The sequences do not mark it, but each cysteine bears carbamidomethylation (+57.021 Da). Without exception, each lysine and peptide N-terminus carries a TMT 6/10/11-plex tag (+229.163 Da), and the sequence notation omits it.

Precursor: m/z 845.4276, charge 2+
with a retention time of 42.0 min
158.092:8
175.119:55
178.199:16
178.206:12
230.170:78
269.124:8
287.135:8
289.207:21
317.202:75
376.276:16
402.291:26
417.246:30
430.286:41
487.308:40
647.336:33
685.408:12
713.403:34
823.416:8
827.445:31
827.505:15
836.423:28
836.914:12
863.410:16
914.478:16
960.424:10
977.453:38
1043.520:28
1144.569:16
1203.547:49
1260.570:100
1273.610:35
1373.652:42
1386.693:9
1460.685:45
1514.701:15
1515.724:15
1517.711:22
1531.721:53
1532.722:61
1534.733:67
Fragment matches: 175.119: y1+ | 417.246: y3+ | 647.336: y5+ | 863.410: y7+ | 977.453: y8+ | 1203.547: y10+ | 1260.570: y11+ | 1373.652: y12+ | 317.202: b1+ | 430.286: b2+ | 487.308: b3+ | 713.403: b5+ | 827.445: b6+ | 914.478: b7+ | 1043.520: b8+ | 1144.569: b9+ | 1273.610: b10+ | 1386.693: b11+ | 1515.724: b12+ | 158.092: y1-NH3+ | 287.135: y2-NH3+ | 960.424: y8-NH3+ | 289.207: a1+ | 402.291: a2+ | 685.408: a5+ | 836.423: parent-H2O++ | 836.914: parent-NH3++ | 230.170: intact tag
Candidates, best first:
1) SLGPENSETELER [0.99]
Modified residues: only the fixed ones
Chemical formula: C67[13C]4H117N18[15N]O28
Calculated mass: 1688.8420 Da
Error: -0.8 ppm
Bonds covered: 11 of 12
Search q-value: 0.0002
Protein: Shootin-1 (Shtn1, Q8K2Q9)
Taxon: Mus musculus
Measured neutral mass: 1688.841 Da
Residues the ladder does not order: P4-E5

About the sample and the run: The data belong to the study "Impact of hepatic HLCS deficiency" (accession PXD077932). The sample material stems from Mus musculus. Sample details: run type: fraction series; material: liver; genotype: Hlcs floxed; time: 24 h fasted; tmt mix: eGFP-injected control and iCre-injected Hlcs liver knockout; fraction: 5. The protease used was trypsin. Which instrument and fragmentation? Orbitrap Fusion Lumos and HCD.